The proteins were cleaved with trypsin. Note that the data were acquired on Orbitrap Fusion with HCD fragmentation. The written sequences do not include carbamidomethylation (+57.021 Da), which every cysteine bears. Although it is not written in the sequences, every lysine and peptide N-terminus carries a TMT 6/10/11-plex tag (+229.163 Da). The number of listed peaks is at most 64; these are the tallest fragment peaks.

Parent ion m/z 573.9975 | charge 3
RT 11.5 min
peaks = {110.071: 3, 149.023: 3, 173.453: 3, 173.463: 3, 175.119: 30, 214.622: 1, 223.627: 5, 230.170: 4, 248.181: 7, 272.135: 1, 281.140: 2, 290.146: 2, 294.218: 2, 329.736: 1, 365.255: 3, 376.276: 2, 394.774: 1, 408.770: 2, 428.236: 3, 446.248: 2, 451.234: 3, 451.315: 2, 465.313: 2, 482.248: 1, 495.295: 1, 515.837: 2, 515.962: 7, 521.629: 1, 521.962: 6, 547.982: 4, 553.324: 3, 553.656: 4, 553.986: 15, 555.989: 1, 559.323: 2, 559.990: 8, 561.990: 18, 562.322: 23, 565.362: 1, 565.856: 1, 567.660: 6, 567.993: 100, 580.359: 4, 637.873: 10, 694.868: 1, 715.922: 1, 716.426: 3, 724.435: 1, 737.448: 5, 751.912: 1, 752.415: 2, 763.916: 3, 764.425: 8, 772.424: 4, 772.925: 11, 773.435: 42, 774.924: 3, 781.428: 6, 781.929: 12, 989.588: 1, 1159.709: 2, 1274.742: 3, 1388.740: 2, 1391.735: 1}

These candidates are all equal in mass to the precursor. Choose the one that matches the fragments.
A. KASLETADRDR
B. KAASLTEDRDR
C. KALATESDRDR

The answer is KAASLTEDRDR, option B. Looking at matched b and y ions, we get 13 for A, 17 for B and 13 for C.

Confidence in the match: 0.99
Interpreted peaks: 175.119 is y1+; 214.622 is y3-H2O++; 223.627 is y3++; 230.170 is tag ion; 272.135 is y2-H2O+; 281.140 is y4++; 290.146 is y2+; 294.218 is b1++; 329.736 is b2++; 365.255 is b3++; 408.770 is b4++; 428.236 is y3-H2O+; 446.248 is y3+; 465.313 is b5++; 515.837 is b6++; 567.993 is parent-H2O+++; 580.359 is b7++; 637.873 is b8++; 715.922 is b9++; 764.425 is b10-H2O++; 773.435 is b10++; 1159.709 is b7+; 1274.742 is b8+